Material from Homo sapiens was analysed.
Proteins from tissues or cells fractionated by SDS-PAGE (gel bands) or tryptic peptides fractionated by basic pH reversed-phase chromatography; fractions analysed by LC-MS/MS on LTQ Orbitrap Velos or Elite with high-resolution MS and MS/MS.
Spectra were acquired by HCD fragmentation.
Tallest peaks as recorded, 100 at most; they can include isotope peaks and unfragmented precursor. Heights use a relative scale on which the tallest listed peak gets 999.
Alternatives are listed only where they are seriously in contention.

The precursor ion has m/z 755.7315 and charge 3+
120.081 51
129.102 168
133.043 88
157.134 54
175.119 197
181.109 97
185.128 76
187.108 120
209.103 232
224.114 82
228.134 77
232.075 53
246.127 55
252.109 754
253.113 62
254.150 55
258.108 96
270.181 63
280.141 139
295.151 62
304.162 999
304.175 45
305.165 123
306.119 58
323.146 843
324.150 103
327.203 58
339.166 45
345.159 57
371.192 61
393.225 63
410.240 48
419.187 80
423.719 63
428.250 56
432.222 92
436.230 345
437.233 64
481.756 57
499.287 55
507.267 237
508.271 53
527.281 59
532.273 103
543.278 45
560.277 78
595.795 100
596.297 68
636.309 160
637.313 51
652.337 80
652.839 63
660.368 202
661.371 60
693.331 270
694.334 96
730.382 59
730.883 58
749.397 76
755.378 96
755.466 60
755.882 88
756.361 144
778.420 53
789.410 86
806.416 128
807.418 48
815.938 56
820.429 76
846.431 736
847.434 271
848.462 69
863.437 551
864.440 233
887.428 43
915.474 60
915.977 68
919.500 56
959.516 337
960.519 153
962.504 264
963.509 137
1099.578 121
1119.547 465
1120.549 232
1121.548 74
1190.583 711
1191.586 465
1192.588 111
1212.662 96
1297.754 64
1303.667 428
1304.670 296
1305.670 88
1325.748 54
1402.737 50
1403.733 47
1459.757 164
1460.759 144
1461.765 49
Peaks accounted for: Imm-C(cam) = 133.04; internal AL-CO = 157.13; y1 = 175.12; internal HA-CO = 181.11; internal AL = 185.13; internal HA = 209.10; a2 = 224.11; internal GLG = 228.13; internal AC(cam) = 232.08; b2 = 252.11; b2 13C = 253.11; internal AEG = 258.11; internal LGV = 270.18; a3 = 295.15; y2 = 304.16; y2 13C = 305.17; b3 = 323.15; b3 13C = 324.15; internal GLGV = 327.20; internal IAC(cam) = 345.16; internal LAEG = 371.19; internal HALA = 393.23; y3 = 419.19; y7^2 = 423.72; internal IGEK = 428.25; b9^2 = 432.22; b4 = 436.23; b4 13C = 437.23; b10^2 = 481.76; b5 = 507.27; b5 13C = 508.27; y4 = 532.27; y9^2 = 560.28; y10^2 = 595.80; y10^2 13C = 596.30; b6 = 636.31; b6 13C = 637.31; y11^2 = 652.34; y11^2 13C = 652.84; y5 = 660.37; y5 13C = 661.37; b7 = 693.33; b7 13C = 694.33; y13^2 = 730.38; y13^2 13C = 730.88; a8 = 778.42; y6 = 789.41; b8 = 806.42; b8 13C = 807.42; y7 = 846.43; y7 13C = 847.43; b9 = 863.44; b9 13C = 864.44; y17^2 = 915.47; y17^2 13C = 915.98; y8 = 959.52; y8 13C = 960.52; b10 = 962.50; b10 13C = 963.51; y9 = 1119.55; y9 13C = 1120.55; y9 13C2 = 1121.55; y10 = 1190.58; y10 13C = 1191.59; y10 13C2 = 1192.59; y11 = 1303.67; y11 13C = 1304.67; y11 13C2 = 1305.67; y12 = 1402.74; y12 13C = 1403.73; y13 = 1459.76; y13 13C = 1460.76; y13 13C2 = 1461.77
Likeliest peptide: (carb)-AHALAEGLGVIAC(cam)IGEKLDER (secure)
Calculated monoisotopic mass: 2264.1583 Da | Mass error: +6.3 ppm | Bond coverage: 19 of 20 | Protein: Triosephosphate isomerase (TPI1, P60174) | Position in protein: 115-135 | Species: Homo sapiens | Precursor neutral mass: 2264.173 Da | Residues whose order the peaks leave open: A1-H2